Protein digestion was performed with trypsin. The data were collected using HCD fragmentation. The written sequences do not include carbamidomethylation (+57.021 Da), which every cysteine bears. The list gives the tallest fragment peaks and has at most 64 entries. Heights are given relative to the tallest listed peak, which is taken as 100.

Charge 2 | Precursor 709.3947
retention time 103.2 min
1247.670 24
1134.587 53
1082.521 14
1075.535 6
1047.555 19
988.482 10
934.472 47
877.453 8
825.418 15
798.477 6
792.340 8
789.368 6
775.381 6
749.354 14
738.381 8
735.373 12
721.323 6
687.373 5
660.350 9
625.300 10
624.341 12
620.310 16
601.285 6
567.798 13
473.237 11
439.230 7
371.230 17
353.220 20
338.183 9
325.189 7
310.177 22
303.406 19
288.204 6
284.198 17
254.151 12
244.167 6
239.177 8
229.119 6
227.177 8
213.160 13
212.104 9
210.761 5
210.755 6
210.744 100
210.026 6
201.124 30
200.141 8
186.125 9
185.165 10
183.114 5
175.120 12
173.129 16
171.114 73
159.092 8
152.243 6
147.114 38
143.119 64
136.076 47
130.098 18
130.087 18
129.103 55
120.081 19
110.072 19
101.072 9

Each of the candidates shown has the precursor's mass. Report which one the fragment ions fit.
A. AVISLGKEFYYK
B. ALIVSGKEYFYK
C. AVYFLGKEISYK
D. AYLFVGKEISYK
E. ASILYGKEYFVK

Select A (AVISLGKEFYYK).

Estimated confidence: almost certain, 99%
Marked peaks:
120.081: Imm-F
129.103: y1-H2O
130.087: y1-NH3
136.076: Imm-Y
143.119: a2
147.114: y1
171.114: b2
173.129: IS-CO internal
183.114: IS-H2O internal
185.165: VI-CO internal
186.125: GK internal
201.124: IS internal
213.160: VI internal
284.198: b3
310.177: y2
353.220: b4-H2O
371.230: b4
439.230: y6²⁺
473.237: y3
567.798: y9²⁺
620.310: y4
624.341: y10²⁺
749.354: y5
798.477: b8
877.453: y6
934.472: y7
1047.555: y8
1134.587: y9
1247.670: y10